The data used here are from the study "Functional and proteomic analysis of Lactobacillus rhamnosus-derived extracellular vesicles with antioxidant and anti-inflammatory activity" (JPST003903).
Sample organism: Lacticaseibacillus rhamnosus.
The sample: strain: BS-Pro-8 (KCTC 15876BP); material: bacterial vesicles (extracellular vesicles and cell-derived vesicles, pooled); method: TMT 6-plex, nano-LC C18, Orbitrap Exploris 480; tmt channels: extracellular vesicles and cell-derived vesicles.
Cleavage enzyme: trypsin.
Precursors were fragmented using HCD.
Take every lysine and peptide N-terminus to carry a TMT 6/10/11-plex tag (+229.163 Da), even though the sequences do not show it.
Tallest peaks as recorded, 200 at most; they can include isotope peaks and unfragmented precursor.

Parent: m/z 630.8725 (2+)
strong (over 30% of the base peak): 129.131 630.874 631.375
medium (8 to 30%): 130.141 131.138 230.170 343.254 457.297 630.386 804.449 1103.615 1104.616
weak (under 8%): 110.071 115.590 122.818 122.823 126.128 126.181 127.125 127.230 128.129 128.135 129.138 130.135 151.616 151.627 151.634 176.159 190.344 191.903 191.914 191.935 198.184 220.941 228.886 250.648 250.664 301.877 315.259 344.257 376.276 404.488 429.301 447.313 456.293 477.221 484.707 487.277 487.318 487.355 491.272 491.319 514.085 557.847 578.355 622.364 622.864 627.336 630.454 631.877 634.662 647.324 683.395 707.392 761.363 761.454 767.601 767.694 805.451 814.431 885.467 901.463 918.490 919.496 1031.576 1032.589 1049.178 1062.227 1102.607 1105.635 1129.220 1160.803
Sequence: LNPEMAK (very high, 99%)
Calculated mass: 1259.7313 Da
Intensity explained: 74%
Neutral mass: 1259.730 Da
Residues whose order the peaks leave open: none
Fragment matches:
126.128	reporter
127.125	reporter
128.129	reporter
128.135	reporter
129.131	reporter
129.138	reporter
130.135	reporter
130.141	reporter
131.138	reporter
230.170	intact tag
315.259	a1+
343.254	b1+
344.257	b1+ isotope
376.276	y1+
429.301	a2+
447.313	y2+
457.297	b2+
578.355	y3+
622.364	prec-NH3++
622.864	prec-NH3++ isotope
630.874	prec++
631.375	prec++ isotope
631.877	prec++ 2nd isotope
683.395	b4+
707.392	y4+
804.449	y5+
805.451	y5+ isotope
814.431	b5+
885.467	b6+
901.463	y6-NH3+
918.490	y6+
919.496	y6+ isotope